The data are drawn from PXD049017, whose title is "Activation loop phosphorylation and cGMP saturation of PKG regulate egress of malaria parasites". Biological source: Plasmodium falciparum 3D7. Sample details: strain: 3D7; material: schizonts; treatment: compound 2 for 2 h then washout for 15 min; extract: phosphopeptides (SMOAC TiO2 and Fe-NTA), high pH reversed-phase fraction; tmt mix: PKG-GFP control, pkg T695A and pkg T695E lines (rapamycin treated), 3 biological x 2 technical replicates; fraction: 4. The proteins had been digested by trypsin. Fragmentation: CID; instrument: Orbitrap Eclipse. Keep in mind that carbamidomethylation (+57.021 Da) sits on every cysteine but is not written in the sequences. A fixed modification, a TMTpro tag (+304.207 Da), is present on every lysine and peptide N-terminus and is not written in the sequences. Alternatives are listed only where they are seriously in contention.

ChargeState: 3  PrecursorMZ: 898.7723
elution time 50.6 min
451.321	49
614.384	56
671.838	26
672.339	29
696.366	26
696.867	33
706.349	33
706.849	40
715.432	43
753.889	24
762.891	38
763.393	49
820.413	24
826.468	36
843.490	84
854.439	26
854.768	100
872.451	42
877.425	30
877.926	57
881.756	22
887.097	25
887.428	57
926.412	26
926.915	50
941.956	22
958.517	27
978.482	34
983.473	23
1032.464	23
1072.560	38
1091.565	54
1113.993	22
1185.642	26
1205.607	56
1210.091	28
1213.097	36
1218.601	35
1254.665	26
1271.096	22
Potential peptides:
1. TSQNENINHS[Phospho]LNDQTYK | very strong, 99%
Modified residues: phosphorylation on S10
Monoisotopic mass: 2693.2943 Da
Share of listed intensity explained: 66%
Bond coverage: 11 of 16
Protein: Basal complex transmembrane protein 1 (PF3D7_0611600, C6KSW1)
Residues: 412-428
Organism: Plasmodium falciparum
Observed mass: 2693.295 Da
Order not fixed by the main ion series: T1-N6
What each peak is: y1 451.32, y2 614.38, b9^2 671.84, b9^2 isotope 672.34, y9-98^2 696.37, y9-98^2 isotope 696.87, b10-98^2 706.35, b10-98^2 isotope 706.85, y3 715.43, b11-98^2 762.89, b11-98^2 isotope 763.39, y4-17 826.47, y4 843.49, b13-98^2 877.43, b13-98^2 isotope 877.93, b13^2 926.41, b13^2 isotope 926.92, y5 958.52, b6 978.48, y6 1072.56, b7 1091.57, b16-17^2 1113.99, y7 1185.64, b8 1205.61, y8-98 1254.67